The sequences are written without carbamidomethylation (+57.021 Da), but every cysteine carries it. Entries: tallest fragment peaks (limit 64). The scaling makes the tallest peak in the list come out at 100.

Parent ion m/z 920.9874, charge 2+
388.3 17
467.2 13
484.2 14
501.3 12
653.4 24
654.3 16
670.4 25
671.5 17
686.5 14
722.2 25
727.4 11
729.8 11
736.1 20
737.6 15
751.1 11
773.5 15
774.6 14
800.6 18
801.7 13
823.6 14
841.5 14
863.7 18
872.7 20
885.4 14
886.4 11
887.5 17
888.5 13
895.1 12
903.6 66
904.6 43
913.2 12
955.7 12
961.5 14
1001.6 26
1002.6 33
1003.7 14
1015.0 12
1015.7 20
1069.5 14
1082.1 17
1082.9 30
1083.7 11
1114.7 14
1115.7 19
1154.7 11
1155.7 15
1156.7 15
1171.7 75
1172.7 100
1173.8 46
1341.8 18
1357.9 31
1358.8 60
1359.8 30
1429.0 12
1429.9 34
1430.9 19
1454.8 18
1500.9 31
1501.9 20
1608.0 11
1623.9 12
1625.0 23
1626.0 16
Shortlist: {"NGAVAAWGLNNSGQLGIAK": "99%"}
Modified residues: none
Elemental formula: C80H129N25O25
Calculated mass: 1839.9591 Da
Error: +0.6 ppm
Explained intensity: 27%
Bonds covered: 11 of 18
Source protein: RCC1-like domain-containing protein (CHLRE_12g498450v5, A8JGJ7)
Position in protein: 347-365
Organism: Chlamydomonas reinhardtii
Neutral mass: 1839.960 Da
Ions assigned: y4 at 388.3 | b6-NH3 at 467.2 | b6 at 484.2 | y5 at 501.3 | b7-NH3 at 653.4 | b7 at 670.4 | y7 at 686.5 | b8 at 727.4 | y8 at 773.5 | b9-NH3 at 823.6 | y9 at 887.5 | y10 at 1001.6 | y11 at 1114.7 | y12-NH3 at 1154.7 | b12 at 1155.7 | y12 at 1171.7 | y13 at 1357.9 | y14 at 1429.0 | b17 at 1623.9

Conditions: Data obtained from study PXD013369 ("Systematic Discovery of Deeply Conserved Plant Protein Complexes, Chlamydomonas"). The biological source of the sample is Chlamydomonas reinhardtii. Sample conditions: run type: fraction series; strain: UTEX 2337 (cell wall-less); material: whole cells; extract: nuclear extract (CelLytic PN kit); method: size exclusion fractionation (BioSep-SEC-s4000), Orbitrap Fusion; fraction: 27. Proteolytic enzyme: trypsin. Fragments were measured at unit resolution, so match them within 0.5 m/z.